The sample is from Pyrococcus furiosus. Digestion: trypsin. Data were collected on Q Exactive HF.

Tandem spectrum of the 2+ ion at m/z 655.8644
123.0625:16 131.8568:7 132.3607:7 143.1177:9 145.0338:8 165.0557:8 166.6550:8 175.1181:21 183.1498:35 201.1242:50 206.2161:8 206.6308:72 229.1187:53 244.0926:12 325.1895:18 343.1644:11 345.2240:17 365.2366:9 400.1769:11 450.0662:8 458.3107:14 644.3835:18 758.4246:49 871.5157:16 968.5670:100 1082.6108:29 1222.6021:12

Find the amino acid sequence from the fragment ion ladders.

A precursor at m/z 655.8644 with charge 2+ means a neutral mass of 1309.714 Da.

y series, read from the C-terminus, beginning at water plus a proton (19.018):
y1 175.1181: +156.1003 = R
y3 345.2240: +170.1059 = a gap that could be A + V, or G + L/I
y4 458.3107: +113.0867 = L/I
y5 644.3835: +186.0728 = W
y6 758.4246: +114.0411 = N
y7 871.5157: +113.0911 = L/I
y8 968.5670: +97.0513 = P
y9 1082.6108: +114.0438 = N
From the last y ion to the whole peptide (MH+): 228.11 = a gap that could be D + L/I, or E + V, or M + P

Take a proton (1.007) as the start and read the b series from the N-terminus:
b2 229.1187: +228.1114 = a gap that could be D + L/I, or E + V, or M + P
b3 343.1644: +114.0457 = N

What the steps support is {228.1114}NPLNWL{170.1059}R; they leave the rest open. Read L as L or I.

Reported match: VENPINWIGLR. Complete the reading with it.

The gap of 228.1114 is VE, calculated 228.111.
The gap of 170.1059 is GL, calculated 170.106.
The peptide's calculated mass is 1309.714 Da.

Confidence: 99%
Peak assignments:
  175.1181 y1
  201.1242 a2
  229.1187 b2
  244.0926 int. EN
  325.1895 int. NPI
  343.1644 b3
  345.2240 y3
  458.3107 y4
  644.3835 y5
  758.4246 y6
  871.5157 y7
  968.5670 y8
  1082.6108 y9